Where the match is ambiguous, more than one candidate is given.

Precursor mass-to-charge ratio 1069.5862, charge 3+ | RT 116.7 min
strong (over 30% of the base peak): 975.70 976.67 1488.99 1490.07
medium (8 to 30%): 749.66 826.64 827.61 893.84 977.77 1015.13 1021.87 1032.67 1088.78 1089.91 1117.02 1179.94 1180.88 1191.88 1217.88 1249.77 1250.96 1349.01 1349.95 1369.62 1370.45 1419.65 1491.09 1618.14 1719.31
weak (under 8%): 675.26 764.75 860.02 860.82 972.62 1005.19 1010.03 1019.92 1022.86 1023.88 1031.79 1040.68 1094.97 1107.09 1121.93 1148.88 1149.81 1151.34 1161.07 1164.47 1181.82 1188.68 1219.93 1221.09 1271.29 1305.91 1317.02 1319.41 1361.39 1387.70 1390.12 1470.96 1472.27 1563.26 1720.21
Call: DAAIVTVRPQKPLSIEPSSEIPELGSFAVR (prob. 90%)
Mods: none | Elemental formula: C143H236N38O45 | Backbone bonds with an ion: 10 of 29 | Observed mass: 3205.737 Da | Cleavage: one end was not made by the enzyme
What each peak is:
m/z 749.66: y7
m/z 975.70: y9
m/z 1088.78: y10
m/z 1217.88: y11
m/z 1488.99: y14
m/z 1618.14: y15
m/z 1369.62: y25²⁺
m/z 826.64: b8
m/z 1179.94: b11
m/z 1390.12: b13
m/z 1719.31: b16
m/z 1117.02: b21²⁺
m/z 1470.96: y14-H2O
m/z 1305.91: b25-H2O²⁺
m/z 827.61: b8 isotope
m/z 976.67: y9 isotope
m/z 1089.91: y10 isotope
m/z 1180.88: b11 isotope
m/z 1490.07: y14 isotope
m/z 1720.21: b16 isotope

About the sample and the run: Source species: Haloferax volcanii. Recorded for this sample: material: cytoplasmic extract, nickel affinity eluate; extract: His6-tag co-affinity isolation, tryptic digest. Digested with trypsin. Fragmentation by CID; spectra measured on LTQ Orbitrap Velos. Fragment m/z values are accurate only to about 0.5.